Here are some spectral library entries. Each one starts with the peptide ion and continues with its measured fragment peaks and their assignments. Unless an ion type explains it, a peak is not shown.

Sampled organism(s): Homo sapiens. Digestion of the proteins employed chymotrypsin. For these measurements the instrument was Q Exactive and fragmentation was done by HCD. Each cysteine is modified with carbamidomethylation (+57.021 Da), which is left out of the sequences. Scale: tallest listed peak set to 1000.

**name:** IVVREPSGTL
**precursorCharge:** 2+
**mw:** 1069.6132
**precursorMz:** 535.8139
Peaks
131.0813	28 "internal-GT-CO"
132.1019	270 "y1"
159.0766	73 "internal-GT"
185.0919	15 "internal-PS"
185.1647	821 "a2"
213.1595	358 "b2"
215.1388	48 "y2-H2O"
233.1493	148 "y2"
272.1601	76 "y3-H2O"
343.1605	16 "internal-PSGT"
359.1917	15 "y4-H2O"
420.7321	20 "y8-H2O++"
456.2437	19 "y5-H2O"
468.3286	74 "b4"
470.2659	47 "b9++"
474.2542	60 "y5"
526.8094	38 "precursor-H2O++"
569.3782	33 "a5"
597.3710	116 "b5"
694.4187	25 "b6"
741.3895	43 "y7-H2O"
759.3989	142 "y7"
763.4481	31 "b7-H2O"
781.4533	151 "b7"
810.4828	47 "a8"
838.4777	356 "b8"
840.4551	262 "y8-H2O"
858.4669	1000 "y8"
911.5320	113 "a9"
921.5142	135 "b9-H2O"
939.5247	334 "b9"
957.5355	238 "y9"
Certainty: very strong, 99%

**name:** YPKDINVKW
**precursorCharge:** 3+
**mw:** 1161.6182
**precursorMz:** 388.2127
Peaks
136.0756	1000 "Y immonium"
159.0915	107 "W immonium"
205.0970	97 "y1"
333.1915	123 "y2"
333.8588	32 "y8+++"
341.1810	45 "internal-PKD"
343.1602	59 "internal-DIN"
432.2609	45 "y3"
442.2271	33 "internal-DINV"
451.7571	51 "y7++"
491.7693	32 "y8-NH3++"
500.2848	170 "y8++"
504.2434	31 "b4"
667.3776	100 "internal-PKDINV"
774.4139	69 "y6"
902.5038	35 "y7"
Certainty: very strong, 99%

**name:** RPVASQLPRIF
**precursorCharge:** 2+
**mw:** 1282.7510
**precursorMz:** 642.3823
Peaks
120.0810	212 "F immonium"
166.0863	128 "y1"
169.1331	54 "internal-PV-CO"
197.1281	55 "internal-PV"
237.1353	127 "b2-NH3"
494.7872	86 "b9-NH3++"
503.3014	531 "b9++"
515.2989	104 "y4-NH3"
532.3251	55 "y4"
559.8423	130 "b10++"
564.3295	54 "y10++"
633.3801	399 "precursor-H2O++"
633.8715	1000 "precursor-NH3++"
639.3622	63 "b6"
724.4500	82 "a7"
752.4407	316 "b7"
860.4971	52 "y7"
931.5437	72 "y8"
988.5678	99 "b9-NH3"
1127.6567	442 "y10"
Certainty: very strong, 99%

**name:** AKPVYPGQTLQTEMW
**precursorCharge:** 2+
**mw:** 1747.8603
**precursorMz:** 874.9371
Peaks
136.0760	126 "Y immonium"
159.0916	235 "W immonium"
169.1335	222 "internal-PV-CO"
197.1284	307 "internal-PV"
200.1392	473 "b2"
205.0971	1000 "y1"
212.1027	104 "internal-QT-H2O"
230.1144	96 "internal-QT"
231.0976	333 "internal-TE"
242.1501	71 "internal-LQ"
261.0911	94 "internal-EM"
283.1408	204 "internal-PGQ"
336.1374	952 "y2"
341.1456	90 "internal-QTE-H2O"
359.1555	97 "internal-QTE"
360.1918	424 "internal-PVY"
362.1369	120 "internal-TEM"
379.2358	121 "b4-NH3"
384.1885	112 "internal-PGQT"
396.2618	85 "b4"
488.2863	300 "internal-KPVY"
497.2722	141 "internal-PGQTL"
542.2977	280 "b5-NH3"
559.3238	420 "b5"
625.3318	369 "internal-PGQTLQ"
633.8431	113 "b12-H2O++"
642.3258	124 "internal-PVYPGQ"
642.8522	76 "b12++"
698.3716	108 "b13-H2O++"
841.4631	112 "b8"
942.5007	120 "b9"
1055.5955	258 "b10"
1183.6475	206 "b11"
1190.5529	306 "y10"
1284.6936	110 "b12"
1396.7156	76 "b13-NH3"
1413.7401	400 "b13"
Certainty: very strong, 98%

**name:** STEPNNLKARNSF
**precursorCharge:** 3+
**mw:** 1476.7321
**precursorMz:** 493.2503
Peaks
120.0808	120 "F immonium"
161.0920	292 "a2"
166.0860	71 "y1"
171.0763	354 "b2-H2O"
189.0869	249 "b2"
203.1024	82 "internal-TE-CO"
212.1031	77 "internal-PN"
213.0870	65 "internal-TE-H2O"
231.0973	63 "internal-TE"
300.1187	119 "b3-H2O"
326.1443	83 "internal-PNN"
429.2170	91 "internal-ARNS"
475.2669	85 "y8++"
487.2455	50 "precursor-H2O+++"
523.2656	77 "y4"
532.2864	132 "y9++"
571.8071	59 "y10-H2O++"
572.2993	177 "y10-NH3++"
580.8115	1000 "y10++"
594.2985	293 "y5"
636.3274	477 "y11-H2O++"
645.3336	145 "y11++"
722.3931	302 "y6"
835.4774	101 "y7"
949.5204	92 "y8"
1063.5610	63 "y9"
Certainty: very strong, 99%